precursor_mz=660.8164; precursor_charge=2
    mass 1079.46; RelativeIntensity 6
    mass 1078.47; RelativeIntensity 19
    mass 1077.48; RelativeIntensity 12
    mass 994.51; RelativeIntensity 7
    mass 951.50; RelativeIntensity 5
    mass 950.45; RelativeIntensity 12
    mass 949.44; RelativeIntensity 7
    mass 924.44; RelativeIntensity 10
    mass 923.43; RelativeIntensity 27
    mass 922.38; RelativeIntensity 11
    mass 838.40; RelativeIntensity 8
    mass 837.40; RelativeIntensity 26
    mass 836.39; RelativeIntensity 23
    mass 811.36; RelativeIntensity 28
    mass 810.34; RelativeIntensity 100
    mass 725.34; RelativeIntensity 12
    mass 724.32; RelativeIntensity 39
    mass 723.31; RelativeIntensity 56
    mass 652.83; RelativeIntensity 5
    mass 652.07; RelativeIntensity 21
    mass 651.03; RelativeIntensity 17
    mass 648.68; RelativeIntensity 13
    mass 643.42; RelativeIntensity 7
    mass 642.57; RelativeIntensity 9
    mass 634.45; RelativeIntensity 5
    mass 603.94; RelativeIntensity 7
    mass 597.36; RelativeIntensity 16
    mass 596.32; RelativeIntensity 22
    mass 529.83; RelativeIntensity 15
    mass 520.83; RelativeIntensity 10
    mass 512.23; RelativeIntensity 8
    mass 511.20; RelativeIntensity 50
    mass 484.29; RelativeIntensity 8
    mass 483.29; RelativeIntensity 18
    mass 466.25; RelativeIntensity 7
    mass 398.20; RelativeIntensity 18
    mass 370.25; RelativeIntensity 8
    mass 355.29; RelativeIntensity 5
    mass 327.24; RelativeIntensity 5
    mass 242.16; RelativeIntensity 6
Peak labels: 466.25 y4, 810.34 y7 +PC[+57.0215]S, 923.43 y8 +L, 994.51 y9 +A, 327.24 b3 +DPN, 398.20 b4 +A, 511.20 b5 +L, 837.40 b8-H2O, 370.25 a4, 483.29 a5, 652.07 parent-H2O^2+, 512.23 b5 iso1, 811.36 y7 iso1, 924.44 y8 iso1
Ranked matches:
#1 DPNALPC[+57.0215]STAFK, 0.90
Modifications: carbamidomethylation on C7; Theoretical neutral mass: 1319.6180 Da; Bonds covered: 4 of 11; Observed mass: 1319.618 Da

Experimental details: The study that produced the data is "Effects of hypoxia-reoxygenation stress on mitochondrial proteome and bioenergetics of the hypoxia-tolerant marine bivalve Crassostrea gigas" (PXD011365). Source species: Magallana gigas. Sample conditions: material: gill mitochondria; extract: phosphoprotein-enriched mitochondrial proteins. Protease for the digest: trypsin. Fragment m/z values are accurate only to about 0.5.